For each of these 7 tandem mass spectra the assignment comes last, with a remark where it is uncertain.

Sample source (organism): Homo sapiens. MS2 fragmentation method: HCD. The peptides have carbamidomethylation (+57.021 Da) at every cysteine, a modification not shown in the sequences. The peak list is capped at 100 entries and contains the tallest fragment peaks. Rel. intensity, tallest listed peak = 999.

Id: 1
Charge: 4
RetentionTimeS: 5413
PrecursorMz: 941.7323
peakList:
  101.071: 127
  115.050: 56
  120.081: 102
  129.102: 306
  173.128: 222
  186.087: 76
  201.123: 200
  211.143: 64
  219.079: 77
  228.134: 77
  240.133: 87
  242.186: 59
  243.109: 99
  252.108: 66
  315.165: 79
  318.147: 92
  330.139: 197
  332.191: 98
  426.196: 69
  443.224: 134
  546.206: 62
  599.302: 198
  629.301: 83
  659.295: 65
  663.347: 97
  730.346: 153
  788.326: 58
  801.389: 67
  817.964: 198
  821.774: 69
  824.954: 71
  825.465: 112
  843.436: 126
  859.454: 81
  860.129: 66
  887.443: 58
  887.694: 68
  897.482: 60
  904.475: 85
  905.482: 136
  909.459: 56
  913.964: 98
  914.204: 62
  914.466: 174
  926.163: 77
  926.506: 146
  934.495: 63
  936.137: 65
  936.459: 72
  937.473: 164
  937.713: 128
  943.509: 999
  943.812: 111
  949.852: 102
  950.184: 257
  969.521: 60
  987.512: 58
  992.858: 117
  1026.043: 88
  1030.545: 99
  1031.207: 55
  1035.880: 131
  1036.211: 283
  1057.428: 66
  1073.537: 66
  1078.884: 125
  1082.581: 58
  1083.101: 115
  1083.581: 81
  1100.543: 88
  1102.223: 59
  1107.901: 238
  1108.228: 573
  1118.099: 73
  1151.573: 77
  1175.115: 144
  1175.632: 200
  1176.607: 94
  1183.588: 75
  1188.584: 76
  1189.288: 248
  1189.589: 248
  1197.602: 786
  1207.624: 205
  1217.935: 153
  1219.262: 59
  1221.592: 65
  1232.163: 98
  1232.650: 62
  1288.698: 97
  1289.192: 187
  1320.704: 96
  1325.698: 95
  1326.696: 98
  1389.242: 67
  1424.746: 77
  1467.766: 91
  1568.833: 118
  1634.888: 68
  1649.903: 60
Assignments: immonium Q at 101.071 | immonium F at 120.081 | a2 at 173.128 | b2 at 201.123 | b3-H2O at 240.133 | int(GGQ) at 243.109 | b4 at 315.165 | int(SGGQ) at 330.139 | b5-NH3 at 426.196 | b5 at 443.224 | y10(2+) at 599.302 | y5 at 629.301 | b7 at 659.295 | y11(2+) at 663.347 | y6 at 730.346 | b8 at 788.326 | y14(2+) at 824.954 | y7 at 843.436 | y22(3+) at 859.454 | y8 at 914.466 | y24(3+) at 926.163 | parent-NH3(4+) at 937.473 | y25(3+) at 949.852 | y25(3+) isotope at 950.184 | y26(3+) at 992.858 | y17(2+) at 1026.043 | y27(3+) at 1035.880 | y27(3+) isotope at 1036.211 | b11-H2O at 1057.428 | y28(3+) at 1078.884 | y18(2+) at 1082.581 | y9 at 1100.543 | y29(3+) at 1107.901 | y29(3+) isotope at 1108.228 | y19(2+) at 1118.099 | y20(2+) at 1175.115 | y32(3+) at 1188.584 | y10 at 1197.602 | y22(2+) at 1288.698 | y22(2+) isotope at 1289.192 | y11 at 1325.698 | y11 isotope at 1326.696
Peptide call: LSGGQSEEEASINLNAINKCPLLKPWALTFSYGR
Conf.: confident
Backbone bonds with an ion: 21 of 33; Protein's organism: Homo sapiens; Precursor neutral mass: 3762.900 Da; Stretches of unproven order: L1-S2, S11-I12, N13-L14, N18-C20, P21-L23, F30-R34

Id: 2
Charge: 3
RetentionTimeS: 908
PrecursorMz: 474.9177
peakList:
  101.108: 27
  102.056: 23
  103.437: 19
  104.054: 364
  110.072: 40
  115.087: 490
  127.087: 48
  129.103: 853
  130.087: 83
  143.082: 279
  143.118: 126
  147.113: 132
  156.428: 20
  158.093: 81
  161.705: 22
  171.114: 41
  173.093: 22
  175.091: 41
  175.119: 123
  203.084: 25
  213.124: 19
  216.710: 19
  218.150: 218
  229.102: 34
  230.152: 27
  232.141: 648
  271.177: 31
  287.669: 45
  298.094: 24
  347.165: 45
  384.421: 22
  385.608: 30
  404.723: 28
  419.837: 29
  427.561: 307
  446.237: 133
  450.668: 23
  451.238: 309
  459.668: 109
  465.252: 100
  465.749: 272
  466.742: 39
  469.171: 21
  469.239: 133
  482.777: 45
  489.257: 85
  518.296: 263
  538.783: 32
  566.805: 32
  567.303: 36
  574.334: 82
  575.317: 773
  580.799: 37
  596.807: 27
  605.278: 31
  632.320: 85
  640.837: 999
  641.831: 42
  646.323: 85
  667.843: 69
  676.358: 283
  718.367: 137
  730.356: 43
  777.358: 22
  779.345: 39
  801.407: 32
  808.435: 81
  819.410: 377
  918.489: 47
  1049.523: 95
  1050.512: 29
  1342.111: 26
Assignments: immonium K at 101.108 | immonium M at 104.054 | immonium H at 110.072 | a2 at 115.087 | b2 at 143.082 | y1-NH3 at 158.093 | int(AM-CO) at 175.091 | y1 at 175.119 | int(AM) at 203.084 | y2 at 232.141 | y5(2+) at 287.669 | y3 at 347.165 | y7(2+) at 404.723 | y11(3+) at 427.561 | y4 at 446.237 | y12(3+) at 451.238 | parent-NH3(3+) at 469.239 | y8(2+) at 482.777 | b9(2+) at 489.257 | y9(2+) at 518.296 | y10-NH3(2+) at 566.805 | y10-NH3(2+) isotope at 567.303 | y5 at 574.334 | y10(2+) at 575.317 | y11-NH3(2+) at 632.320 | y11(2+) at 640.837 | y12-NH3(2+) at 667.843 | y12(2+) at 676.358 | y7 at 808.435
Peptide call: AAMNARPHKVDGR
Conf.: confident
Backbone bonds with an ion: 11 of 12; Precursor neutral mass: 1421.731 Da; Stretches of unproven order: P7-H8

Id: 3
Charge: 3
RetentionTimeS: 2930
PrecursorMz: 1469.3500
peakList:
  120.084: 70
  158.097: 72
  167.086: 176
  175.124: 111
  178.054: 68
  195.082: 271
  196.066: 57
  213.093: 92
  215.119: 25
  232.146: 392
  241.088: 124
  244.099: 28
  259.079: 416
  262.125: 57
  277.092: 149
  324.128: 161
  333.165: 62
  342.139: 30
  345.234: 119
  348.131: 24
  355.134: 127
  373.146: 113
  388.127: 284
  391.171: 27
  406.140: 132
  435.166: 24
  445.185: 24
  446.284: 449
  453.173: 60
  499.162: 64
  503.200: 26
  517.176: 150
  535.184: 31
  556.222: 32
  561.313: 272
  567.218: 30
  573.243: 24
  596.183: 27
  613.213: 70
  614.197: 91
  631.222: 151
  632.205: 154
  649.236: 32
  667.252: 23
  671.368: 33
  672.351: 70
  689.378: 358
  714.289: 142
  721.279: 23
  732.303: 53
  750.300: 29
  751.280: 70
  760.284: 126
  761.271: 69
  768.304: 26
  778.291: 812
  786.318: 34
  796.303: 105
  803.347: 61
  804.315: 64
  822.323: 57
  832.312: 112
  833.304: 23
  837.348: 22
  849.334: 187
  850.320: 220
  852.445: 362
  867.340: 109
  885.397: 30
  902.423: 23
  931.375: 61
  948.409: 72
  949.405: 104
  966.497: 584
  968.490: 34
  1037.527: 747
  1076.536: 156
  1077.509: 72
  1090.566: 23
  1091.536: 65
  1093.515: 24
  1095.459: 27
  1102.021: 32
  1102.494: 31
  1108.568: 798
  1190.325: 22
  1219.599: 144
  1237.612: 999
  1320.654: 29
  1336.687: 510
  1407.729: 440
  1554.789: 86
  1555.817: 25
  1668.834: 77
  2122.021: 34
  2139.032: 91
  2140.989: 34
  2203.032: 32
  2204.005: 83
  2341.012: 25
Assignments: b16(2+) at 902.423
Peptide call: TCEVDALKGTNESLERQMREMEENFAVEAANYQDTIGR picked at isotope +1
Conf.: doubtful
Competing matches: TCEVDALKGTNESLERQMREMEEN[Deamidated]FAVEAANYQDTIGR (doubtful); TCEVDALKGTNESLERQ[Deamidated]MREMEENFAVEAANYQDTIGR (doubtful)
Precursor neutral mass: 4405.028 Da (M+1 peak)

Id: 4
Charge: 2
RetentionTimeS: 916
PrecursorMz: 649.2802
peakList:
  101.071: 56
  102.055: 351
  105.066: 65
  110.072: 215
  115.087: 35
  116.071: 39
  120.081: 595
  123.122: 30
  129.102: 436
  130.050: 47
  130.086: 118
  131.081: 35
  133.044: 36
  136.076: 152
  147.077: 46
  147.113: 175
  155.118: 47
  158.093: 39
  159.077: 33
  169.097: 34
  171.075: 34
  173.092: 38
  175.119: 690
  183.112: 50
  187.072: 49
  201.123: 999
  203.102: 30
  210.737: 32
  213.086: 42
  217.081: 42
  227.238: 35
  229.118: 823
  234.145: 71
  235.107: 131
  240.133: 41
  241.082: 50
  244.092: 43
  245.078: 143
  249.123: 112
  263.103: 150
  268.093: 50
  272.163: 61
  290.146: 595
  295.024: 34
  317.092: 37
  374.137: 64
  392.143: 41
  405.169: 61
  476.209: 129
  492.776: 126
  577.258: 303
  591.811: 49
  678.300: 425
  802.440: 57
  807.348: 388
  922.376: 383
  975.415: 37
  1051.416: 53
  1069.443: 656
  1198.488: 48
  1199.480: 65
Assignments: immonium E at 102.055 | immonium F at 120.081 | y1-NH3 at 158.093 | int(AD-CO) at 159.077 | int(TA) at 173.092 | y1 at 175.119 | int(AD) at 187.072 | a2 at 201.123 | int(TT) at 203.102 | int(DE-CO) at 217.081 | b2 at 229.118 | int(FD-CO) at 235.107 | int(DE) at 245.078 | int(FD) at 263.103 | y2 at 290.146 | int(EFD-H2O) at 374.137 | int(EFD) at 392.143 | y3 at 405.169 | y4 at 476.209 | y5 at 577.258 | y6 at 678.300 | y7 at 807.348 | y8 at 922.376 | y9 at 1069.443 | y10 at 1198.488
Peptide call: VEFDETTADDR
Conf.: confident
Backbone bonds with an ion: 10 of 10; Protein's organism: Homo sapiens; Precursor neutral mass: 1296.546 Da; Stretches of unproven order: none

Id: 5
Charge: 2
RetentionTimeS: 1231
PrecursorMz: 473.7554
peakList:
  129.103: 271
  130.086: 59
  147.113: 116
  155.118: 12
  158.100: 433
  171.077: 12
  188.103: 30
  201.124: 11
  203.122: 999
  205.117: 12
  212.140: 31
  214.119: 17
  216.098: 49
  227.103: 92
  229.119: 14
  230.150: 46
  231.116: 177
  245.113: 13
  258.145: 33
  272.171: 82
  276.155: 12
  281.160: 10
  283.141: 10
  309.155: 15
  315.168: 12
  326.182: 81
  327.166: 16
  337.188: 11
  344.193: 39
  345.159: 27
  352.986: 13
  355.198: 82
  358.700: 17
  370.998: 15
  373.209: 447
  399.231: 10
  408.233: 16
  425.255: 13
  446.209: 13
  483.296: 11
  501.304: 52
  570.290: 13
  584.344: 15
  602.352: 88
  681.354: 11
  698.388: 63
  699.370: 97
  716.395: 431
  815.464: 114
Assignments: y1-H2O at 129.103 | y1-NH3 at 130.086 | y1 at 147.113 | int(NT-CO) at 188.103 | a2 at 203.122 | int(TK-H2O) at 212.140 | int(VN) at 214.119 | int(NT) at 216.098 | int(PE) at 227.103 | int(TK) at 230.150 | b2 at 231.116 | y2-H2O at 258.145 | y2 at 276.155 | int(VNT) at 315.168 | int(NTK-H2O) at 326.182 | int(NTK) at 344.193 | b3 at 345.159 | y3-H2O at 355.198 | y6(2+) at 358.700 | y3 at 373.209 | y7-H2O(2+) at 399.231 | y7(2+) at 408.233 | b4 at 446.209 | y4-H2O at 483.296 | y4 at 501.304 | y5-H2O at 584.344 | y5 at 602.352 | y6-H2O at 698.388 | y6-NH3 at 699.370 | y6 at 716.395 | y7 at 815.464
Peptide call: MVNTKPEK
Conf.: confident
Backbone bonds with an ion: 7 of 7; Protein's organism: Homo sapiens; Precursor neutral mass: 945.496 Da; Stretches of unproven order: none

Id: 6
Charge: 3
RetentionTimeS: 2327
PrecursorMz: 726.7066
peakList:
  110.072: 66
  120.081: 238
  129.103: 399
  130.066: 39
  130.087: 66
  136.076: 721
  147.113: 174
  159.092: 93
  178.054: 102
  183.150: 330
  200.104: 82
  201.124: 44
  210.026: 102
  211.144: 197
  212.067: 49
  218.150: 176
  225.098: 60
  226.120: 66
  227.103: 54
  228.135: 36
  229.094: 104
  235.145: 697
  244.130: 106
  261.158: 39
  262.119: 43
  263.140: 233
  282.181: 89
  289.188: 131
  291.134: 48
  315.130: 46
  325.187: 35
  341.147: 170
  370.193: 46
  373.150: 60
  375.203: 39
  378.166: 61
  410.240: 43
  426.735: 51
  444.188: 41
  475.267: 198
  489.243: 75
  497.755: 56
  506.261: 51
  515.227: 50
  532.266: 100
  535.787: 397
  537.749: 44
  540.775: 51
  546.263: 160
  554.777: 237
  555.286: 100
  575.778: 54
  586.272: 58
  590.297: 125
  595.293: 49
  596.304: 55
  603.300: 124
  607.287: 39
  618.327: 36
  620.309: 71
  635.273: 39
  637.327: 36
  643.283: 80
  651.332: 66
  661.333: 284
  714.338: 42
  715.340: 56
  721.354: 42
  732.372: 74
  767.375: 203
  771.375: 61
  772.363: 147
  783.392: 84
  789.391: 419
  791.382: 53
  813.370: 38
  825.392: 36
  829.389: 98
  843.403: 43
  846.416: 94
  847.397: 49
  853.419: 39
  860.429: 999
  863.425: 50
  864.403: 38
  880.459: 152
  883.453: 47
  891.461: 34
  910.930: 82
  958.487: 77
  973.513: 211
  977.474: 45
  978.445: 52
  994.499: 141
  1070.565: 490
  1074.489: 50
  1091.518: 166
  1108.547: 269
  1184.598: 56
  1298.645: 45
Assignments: immonium F at 120.081 | y1-H2O at 129.103 | y1-NH3 at 130.087 | immonium Y at 136.076 | y1 at 147.113 | immonium W at 159.092 | int(PL-CO) at 183.150 | int(AQ) at 200.104 | y2-NH3 at 201.124 | int(PL) at 211.144 | y2 at 218.150 | int(IN) at 228.135 | int(NN) at 229.094 | a2 at 235.145 | int(DK) at 244.130 | int(FI) at 261.158 | int(NF) at 262.119 | b2 at 263.140 | int(PLA) at 282.181 | y3 at 289.188 | int(QAD) at 315.130 | int(NPL) at 325.187 | int(ADW) at 373.150 | int(NFI) at 375.203 | b3 at 378.166 | int(PLAQ) at 410.240 | int(ADWA) at 444.188 | y4 at 475.267 | int(NFIN) at 489.243 | b8(2+) at 497.755 | b4 at 506.261 | y10(2+) at 535.787 | b9-NH3(2+) at 546.263 | b9(2+) at 554.777 | y5 at 590.297 | int(PLAQAD) at 596.304 | b10(2+) at 603.300 | b5 at 620.309 | b11-NH3(2+) at 651.332 | y6 at 661.333 | b6 at 767.375 | y7-H2O at 771.375 | y7-NH3 at 772.363 | y7 at 789.391 | y8-NH3 at 843.403 | y8 at 860.429 | b7-NH3 at 863.425 | b7 at 880.459 | y17(2+) at 958.487 | y9 at 973.513 | b8-NH3 at 977.474 | b8 at 994.499 | y10 at 1070.565 | b9-NH3 at 1091.518 | b9 at 1108.547 | y12 at 1298.645
Peptide call: YVDKNFINNPLAQADWAAK
Conf.: confident
Backbone bonds with an ion: 17 of 18; Protein's organism: Homo sapiens; Precursor neutral mass: 2177.098 Da; Stretches of unproven order: Y1-V2

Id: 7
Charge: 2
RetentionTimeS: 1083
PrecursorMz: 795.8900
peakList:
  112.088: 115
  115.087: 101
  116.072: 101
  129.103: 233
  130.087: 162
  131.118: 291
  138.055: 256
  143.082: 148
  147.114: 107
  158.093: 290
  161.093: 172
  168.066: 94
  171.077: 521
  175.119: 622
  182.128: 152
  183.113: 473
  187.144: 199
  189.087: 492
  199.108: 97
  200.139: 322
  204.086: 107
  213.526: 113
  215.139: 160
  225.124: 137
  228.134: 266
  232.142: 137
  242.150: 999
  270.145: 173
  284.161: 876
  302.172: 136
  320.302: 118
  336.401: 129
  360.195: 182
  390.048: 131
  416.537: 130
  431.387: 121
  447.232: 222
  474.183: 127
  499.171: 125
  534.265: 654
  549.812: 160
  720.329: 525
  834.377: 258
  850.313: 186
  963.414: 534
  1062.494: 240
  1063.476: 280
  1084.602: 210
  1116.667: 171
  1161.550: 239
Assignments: immonium R-NH3 at 112.088 | y1-NH3 at 158.093 | a2 at 161.093 | b2-H2O at 171.077 | y1 at 175.119 | int(TI-CO) at 187.144 | b2 at 189.087 | int(QV-CO) at 200.139 | int(TI) at 215.139 | int(QV) at 228.134 | y2 at 232.142 | int(IQ) at 242.150 | b3-H2O at 284.161 | b3 at 302.172 | y4 at 447.232 | y5 at 534.265 | y7 at 720.329 | y8 at 834.377 | y9 at 963.414 | y10 at 1062.494 | y11 at 1161.550
Peptide call: STIQVVENGESSQGR
Conf.: confident
Backbone bonds with an ion: 11 of 14; Protein's organism: Homo sapiens; Precursor neutral mass: 1589.765 Da; Stretches of unproven order: S1-T2, G9-E10, S12-Q13